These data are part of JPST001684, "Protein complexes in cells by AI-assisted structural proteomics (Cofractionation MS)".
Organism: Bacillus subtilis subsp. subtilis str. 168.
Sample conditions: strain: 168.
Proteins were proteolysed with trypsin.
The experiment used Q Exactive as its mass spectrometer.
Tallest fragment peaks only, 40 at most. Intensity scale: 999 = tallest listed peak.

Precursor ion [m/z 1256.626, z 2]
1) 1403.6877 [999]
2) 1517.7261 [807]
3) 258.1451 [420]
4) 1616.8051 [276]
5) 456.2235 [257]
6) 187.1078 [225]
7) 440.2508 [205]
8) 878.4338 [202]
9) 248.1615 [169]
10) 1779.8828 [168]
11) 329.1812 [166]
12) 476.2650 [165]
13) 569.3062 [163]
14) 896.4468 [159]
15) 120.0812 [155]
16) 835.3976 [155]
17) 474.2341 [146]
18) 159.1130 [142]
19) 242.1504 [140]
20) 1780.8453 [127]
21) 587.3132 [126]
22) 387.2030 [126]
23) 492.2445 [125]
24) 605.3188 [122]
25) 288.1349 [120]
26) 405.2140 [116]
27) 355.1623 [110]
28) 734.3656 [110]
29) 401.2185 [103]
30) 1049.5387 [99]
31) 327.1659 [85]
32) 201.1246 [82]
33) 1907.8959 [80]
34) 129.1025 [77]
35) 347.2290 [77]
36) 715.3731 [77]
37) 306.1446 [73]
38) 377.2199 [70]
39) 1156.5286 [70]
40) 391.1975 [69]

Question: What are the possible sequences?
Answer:
* SVAFSLQYVNPEQTLTEEEVTK (0.99)

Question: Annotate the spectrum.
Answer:
imm(F) 120.0812
y1-H2O 129.1025
a2 159.1130
b2 187.1078
internal SL 201.1246
internal LQ 242.1504
y2 248.1615
b3 258.1451
internal AFS-H2O 288.1349
internal AFS 306.1446
internal SLQ 329.1812
y3 347.2290
internal PEQ 355.1623
a4 377.2199
b4-H2O 387.2030
internal QYV 391.1975
b4 405.2140
b5-H2O 474.2341
y4 476.2650
b5 492.2445
b6-H2O 587.3132
b6 605.3188
b7-H2O 715.3731
y6 734.3656
y7 835.3976
b8-H2O 878.4338
b8 896.4468
y9 1049.5387
y12 1403.6877
y13 1517.7261
y14 1616.8051
y15 1779.8828
y16 1907.8959

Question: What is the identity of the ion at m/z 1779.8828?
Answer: Ion y15 is the peak at m/z 1779.8828: the last 15 residues (YVNPEQTLTEEEVTK), charge 1+.

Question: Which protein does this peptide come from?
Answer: Phenylalanine--tRNA ligase beta subunit (pheT, P17922), residues 764 to 785.

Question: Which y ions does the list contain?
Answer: y2, y3, y4, y6, y7, y9, y12, y13, y14, y15 and y16.

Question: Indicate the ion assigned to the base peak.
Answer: Peak m/z 1403.6877 -> y12: the last 12 residues (PEQTLTEEEVTK), charge 1+.